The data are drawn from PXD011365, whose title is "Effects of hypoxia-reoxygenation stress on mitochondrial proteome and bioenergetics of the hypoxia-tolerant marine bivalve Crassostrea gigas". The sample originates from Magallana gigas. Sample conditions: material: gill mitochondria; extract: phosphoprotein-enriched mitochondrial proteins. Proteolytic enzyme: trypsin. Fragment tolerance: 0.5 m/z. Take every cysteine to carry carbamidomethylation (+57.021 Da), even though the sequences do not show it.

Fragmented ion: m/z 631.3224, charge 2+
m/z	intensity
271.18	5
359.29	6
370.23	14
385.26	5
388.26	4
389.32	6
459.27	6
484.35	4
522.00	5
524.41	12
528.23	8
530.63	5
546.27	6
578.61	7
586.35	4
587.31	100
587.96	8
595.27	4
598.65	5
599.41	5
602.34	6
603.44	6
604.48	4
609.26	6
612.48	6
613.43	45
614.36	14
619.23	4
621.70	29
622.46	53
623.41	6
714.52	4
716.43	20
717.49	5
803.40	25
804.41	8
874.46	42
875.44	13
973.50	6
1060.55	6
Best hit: NSSVASPTANSVK
How sure: near certain, 99%
PTMs: none | Elemental formula: C51H88N16O21 | Theoretical neutral mass: 1260.6310 Da | Explained intensity: 43% | Backbone bonds with an ion: 5 of 12 | Measured neutral mass: 1260.630 Da | Order not shown by the fragments: N1-S2, P7-K13
Peak identities:
271.18	5	b3-H2O
359.29	6	n/a
370.23	14	b4-H2O
385.26	5	n/a
388.26	4	b4
389.32	6	n/a
459.27	6	b5
484.35	4	n/a
522.00	5	n/a
524.41	12	n/a
528.23	8	b6-H2O
530.63	5	n/a
546.27	6	b6
578.61	7	n/a
586.35	4	n/a
587.31	100	n/a
587.96	8	n/a
595.27	4	n/a
598.65	5	n/a
599.41	5	n/a
602.34	6	y6-NH3
603.44	6	n/a
604.48	4	n/a
609.26	6	n/a
612.48	6	n/a
613.43	45	n/a
614.36	14	n/a
619.23	4	n/a
621.70	29	n/a
622.46	53	precursor-H2O 2+
623.41	6	n/a
714.52	4	n/a
716.43	20	y7
717.49	5	y7 isotope
803.40	25	y8
804.41	8	y8 isotope
874.46	42	y9
875.44	13	y9 isotope
973.50	6	y10
1060.55	6	y11